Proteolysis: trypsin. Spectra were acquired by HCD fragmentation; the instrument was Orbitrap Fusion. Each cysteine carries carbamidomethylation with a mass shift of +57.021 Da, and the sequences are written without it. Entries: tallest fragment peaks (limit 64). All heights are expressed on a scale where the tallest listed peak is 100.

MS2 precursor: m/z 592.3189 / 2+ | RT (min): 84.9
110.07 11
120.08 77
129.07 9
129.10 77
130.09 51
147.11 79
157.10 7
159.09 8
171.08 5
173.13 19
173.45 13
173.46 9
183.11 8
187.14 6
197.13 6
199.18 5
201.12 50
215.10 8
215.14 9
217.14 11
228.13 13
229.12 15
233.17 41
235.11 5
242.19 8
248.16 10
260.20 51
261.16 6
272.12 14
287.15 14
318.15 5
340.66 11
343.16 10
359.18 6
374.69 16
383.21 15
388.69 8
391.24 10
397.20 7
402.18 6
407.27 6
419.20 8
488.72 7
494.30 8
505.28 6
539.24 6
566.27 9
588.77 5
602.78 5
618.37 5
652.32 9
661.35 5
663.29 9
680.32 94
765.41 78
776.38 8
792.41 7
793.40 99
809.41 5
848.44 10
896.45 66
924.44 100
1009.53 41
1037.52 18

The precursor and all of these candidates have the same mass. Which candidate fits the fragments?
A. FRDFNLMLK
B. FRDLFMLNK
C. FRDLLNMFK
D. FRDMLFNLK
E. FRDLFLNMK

Chosen: A (FRDFNLMLK). Series b and y, matched ions: 12 for A, 5 for B, 3 for C, 6 for D and 4 for E.

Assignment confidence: near certain
Fragment ions:
120.08,Imm-F
129.10,y1-H2O
130.09,y1-NH3
147.11,y1
228.13,internal NL
242.19,y2-H2O
260.20,y2
287.15,b2-NH3
340.66,b5 2+
359.18,internal NLM
388.69,b6-NH3 2+
391.24,y3
397.20,b6 2+
402.18,b3-NH3
419.20,b3
566.27,b4
618.37,y5
652.32,a5
663.29,b5-NH3
680.32,b5
765.41,a6
776.38,b6-NH3
793.40,b6
896.45,a7
924.44,b7
1009.53,a8
1037.52,b8